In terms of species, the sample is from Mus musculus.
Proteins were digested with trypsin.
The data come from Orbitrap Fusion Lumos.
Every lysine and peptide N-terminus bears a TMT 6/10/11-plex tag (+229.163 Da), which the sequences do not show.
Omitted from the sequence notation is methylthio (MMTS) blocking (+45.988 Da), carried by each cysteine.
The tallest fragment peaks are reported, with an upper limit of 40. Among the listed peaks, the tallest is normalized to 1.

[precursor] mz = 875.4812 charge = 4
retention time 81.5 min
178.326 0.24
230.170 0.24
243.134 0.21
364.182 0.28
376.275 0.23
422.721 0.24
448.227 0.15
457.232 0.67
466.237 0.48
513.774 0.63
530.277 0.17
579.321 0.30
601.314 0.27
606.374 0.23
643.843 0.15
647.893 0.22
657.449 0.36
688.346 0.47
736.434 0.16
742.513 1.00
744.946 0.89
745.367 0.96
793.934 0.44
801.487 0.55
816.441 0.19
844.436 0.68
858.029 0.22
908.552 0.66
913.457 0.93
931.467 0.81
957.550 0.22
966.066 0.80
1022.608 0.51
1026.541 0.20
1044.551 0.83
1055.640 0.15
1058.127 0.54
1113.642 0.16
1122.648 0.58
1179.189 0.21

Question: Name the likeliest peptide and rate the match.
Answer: EGNASGVSLLEALDTILPPT[Phospho]RPTDKPLR (0.99)

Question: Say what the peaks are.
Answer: {"230.170": "intact tag", "243.134": "LE internal", "530.277": "b3", "601.314": "b4", "606.374": "y8(2+)", "647.893": "y9-H3PO4(2+)", "688.346": "b5", "742.513": "y4", "744.946": "y11-H3PO4(2+)", "745.367": "b6", "793.934": "y11(2+)", "801.487": "y12-H3PO4(2+)", "816.441": "a7", "844.436": "b7", "858.029": "y13-H3PO4(2+)", "908.552": "y14-H3PO4(2+)", "913.457": "b8-H2O", "931.467": "b8", "957.550": "y14(2+)", "966.066": "y15-H3PO4(2+)", "1022.608": "y16-H3PO4(2+)", "1026.541": "b9-H2O", "1044.551": "b9", "1055.640": "y7", "1058.127": "y17-H3PO4(2+)", "1122.648": "y18-H3PO4(2+)", "1179.189": "y19-H3PO4(2+)"}

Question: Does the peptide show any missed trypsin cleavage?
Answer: The peptide contains none.